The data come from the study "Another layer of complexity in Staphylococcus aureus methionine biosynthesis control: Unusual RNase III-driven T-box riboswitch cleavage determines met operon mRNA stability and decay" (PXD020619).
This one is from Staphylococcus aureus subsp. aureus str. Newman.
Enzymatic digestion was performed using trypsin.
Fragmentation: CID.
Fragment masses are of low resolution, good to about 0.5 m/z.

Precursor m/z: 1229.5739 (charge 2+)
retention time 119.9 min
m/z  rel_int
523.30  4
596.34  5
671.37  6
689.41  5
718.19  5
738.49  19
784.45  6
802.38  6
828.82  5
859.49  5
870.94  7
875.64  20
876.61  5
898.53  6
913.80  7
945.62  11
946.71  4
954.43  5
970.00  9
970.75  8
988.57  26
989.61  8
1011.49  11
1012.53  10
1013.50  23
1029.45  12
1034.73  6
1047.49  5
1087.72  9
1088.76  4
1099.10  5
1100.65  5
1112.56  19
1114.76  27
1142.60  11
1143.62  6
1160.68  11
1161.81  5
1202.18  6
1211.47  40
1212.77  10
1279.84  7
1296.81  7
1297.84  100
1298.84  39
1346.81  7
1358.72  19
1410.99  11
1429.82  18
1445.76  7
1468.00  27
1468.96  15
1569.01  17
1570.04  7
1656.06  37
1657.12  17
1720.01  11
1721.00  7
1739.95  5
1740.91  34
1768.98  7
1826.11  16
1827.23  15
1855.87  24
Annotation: 738.49: y(7); 898.53: y(8) +C[Carbamidomethyl]; 1013.50: y(9) +D; 1112.56: y(10) +V; 1211.47: y(11) +V; 1358.72: y(12) +F; 1429.82: y(13) +A; 1740.91: y(16) +PDV; 870.94: y(16)++; 1855.87: y(17) +D; 1029.45: b(10); 1100.65: b(11) +A; 1346.81: b(13) +FV; 1445.76: b(14) +V; 1011.49: b(10)-H2O
Peptide: ASAEMIDPDVAFVVDC[Carbamidomethyl]SPANDVK[Label:13C(6)15N(2)]
Reliability: fairly confident
Calculated monoisotopic mass: 2457.1283 Da | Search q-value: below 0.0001 | Organism: Staphylococcus aureus | Measured neutral mass: 2457.133 Da | Stretches of unproven order: A1-I6, P8-V10, S17-K23